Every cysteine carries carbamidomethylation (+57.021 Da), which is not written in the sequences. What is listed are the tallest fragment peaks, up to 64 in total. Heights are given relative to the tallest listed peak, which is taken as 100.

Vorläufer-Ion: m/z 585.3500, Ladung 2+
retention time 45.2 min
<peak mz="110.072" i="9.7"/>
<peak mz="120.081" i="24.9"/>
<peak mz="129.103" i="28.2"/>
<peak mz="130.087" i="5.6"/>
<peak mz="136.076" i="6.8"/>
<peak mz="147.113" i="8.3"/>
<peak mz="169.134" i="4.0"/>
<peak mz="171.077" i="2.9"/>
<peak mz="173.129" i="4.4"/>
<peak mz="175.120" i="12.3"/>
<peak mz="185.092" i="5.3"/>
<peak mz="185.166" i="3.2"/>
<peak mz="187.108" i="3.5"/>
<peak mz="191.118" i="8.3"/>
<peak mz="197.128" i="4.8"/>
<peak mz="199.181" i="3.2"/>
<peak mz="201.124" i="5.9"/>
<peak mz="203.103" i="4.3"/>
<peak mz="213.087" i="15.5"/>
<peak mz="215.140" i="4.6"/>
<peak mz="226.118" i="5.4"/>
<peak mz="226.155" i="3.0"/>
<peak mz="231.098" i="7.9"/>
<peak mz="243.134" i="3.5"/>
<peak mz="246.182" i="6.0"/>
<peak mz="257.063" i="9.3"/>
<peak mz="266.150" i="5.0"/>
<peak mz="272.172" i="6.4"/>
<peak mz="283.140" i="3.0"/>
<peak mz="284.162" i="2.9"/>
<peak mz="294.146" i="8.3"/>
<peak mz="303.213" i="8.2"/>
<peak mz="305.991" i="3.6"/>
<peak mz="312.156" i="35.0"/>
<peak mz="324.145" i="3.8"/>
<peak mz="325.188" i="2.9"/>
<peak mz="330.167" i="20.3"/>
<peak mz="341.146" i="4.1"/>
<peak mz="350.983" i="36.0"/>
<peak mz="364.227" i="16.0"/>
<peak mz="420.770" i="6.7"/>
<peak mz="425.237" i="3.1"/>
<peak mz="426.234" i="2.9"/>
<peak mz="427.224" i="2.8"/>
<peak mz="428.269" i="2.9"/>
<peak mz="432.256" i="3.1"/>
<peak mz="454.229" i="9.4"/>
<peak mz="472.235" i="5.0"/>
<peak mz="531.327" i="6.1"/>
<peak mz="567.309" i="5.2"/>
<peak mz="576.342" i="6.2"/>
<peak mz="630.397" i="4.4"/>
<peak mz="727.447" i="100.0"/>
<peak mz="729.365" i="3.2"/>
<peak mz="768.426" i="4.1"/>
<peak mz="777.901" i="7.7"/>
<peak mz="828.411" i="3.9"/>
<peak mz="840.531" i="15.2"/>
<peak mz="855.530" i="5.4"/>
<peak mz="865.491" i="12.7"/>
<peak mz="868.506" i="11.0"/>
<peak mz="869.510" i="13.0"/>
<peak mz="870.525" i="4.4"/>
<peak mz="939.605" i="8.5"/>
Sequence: ETVLPVVEKR
Certainty: very strong, 99%
Chemical formula: C52H92N14O16
Theoretical neutral mass: 1168.6816 Da
Mass error: +3.3 ppm
Matched intensity: 48%
Source protein: Exocyst complex component 8 (EXOC8, Q8IYI6)
Protein positions: 683-692
Organism: Homo sapiens
Precursor neutral mass: 1168.685 Da
Order not shown by the fragments: E1-T2
Ion assignments:
y6: 727.447
b3-H2O: 312.156
b3: 330.167
y6^2: 364.227
b2-H2O: 213.087
y7: 840.531
y1: 175.120
y8: 939.605
y2: 303.213
b2: 231.098
y7^2: 420.770
precursor-H2O^2: 576.342
y4: 531.327
int. TV: 201.124
int. PV: 197.128
int. TV-CO: 173.129
y5: 630.397
a2: 203.103
int. PV-CO: 169.134
y3: 432.256
b4-H2O: 425.237

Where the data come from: In terms of species, the sample is from Homo sapiens. The fragments were produced by HCD.